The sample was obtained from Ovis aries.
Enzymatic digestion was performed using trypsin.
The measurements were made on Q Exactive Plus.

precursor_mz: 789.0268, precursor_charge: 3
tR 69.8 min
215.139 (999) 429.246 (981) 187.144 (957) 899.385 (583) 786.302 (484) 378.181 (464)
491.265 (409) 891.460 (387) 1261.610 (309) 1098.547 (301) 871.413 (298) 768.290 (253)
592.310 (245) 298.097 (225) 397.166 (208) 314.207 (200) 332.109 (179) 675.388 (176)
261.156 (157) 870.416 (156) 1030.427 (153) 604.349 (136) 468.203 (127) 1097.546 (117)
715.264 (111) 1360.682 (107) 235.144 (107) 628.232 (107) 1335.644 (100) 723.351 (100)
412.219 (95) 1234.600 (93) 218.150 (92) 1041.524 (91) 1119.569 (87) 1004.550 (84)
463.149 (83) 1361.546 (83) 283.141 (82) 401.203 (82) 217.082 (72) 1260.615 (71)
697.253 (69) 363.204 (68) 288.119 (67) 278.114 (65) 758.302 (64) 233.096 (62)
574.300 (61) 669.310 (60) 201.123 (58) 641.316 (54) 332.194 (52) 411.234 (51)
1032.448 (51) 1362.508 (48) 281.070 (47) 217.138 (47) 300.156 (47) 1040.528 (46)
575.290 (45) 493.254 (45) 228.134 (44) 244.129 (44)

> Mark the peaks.
218.150 -> y2; 378.181 -> y3; 491.265 -> y4; 604.349 -> y5; 675.388 -> y6; 891.460 -> y8; 1004.550 -> y9; 1119.569 -> y10; 1234.600 -> y11; 1335.644 -> y12; 298.097 -> b2; 397.166 -> b3; 468.203 -> b4; 628.232 -> b5; 715.264 -> b6; 786.302 -> b7; 899.385 -> b8; 1030.427 -> b9; 201.123 -> y2-17; 697.253 -> b6-18; 768.290 -> b7-18; 288.119 -> int(TDA); 300.156 -> int(DAI); 332.109 -> int(TDD); 401.203 -> int(LTDA); 463.149 -> int(MTDD)

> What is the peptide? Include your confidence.
C[+57.0215]HVAC[+57.0215]SALMTDDLTDAIIC[+57.0215]AK (confidence 99%)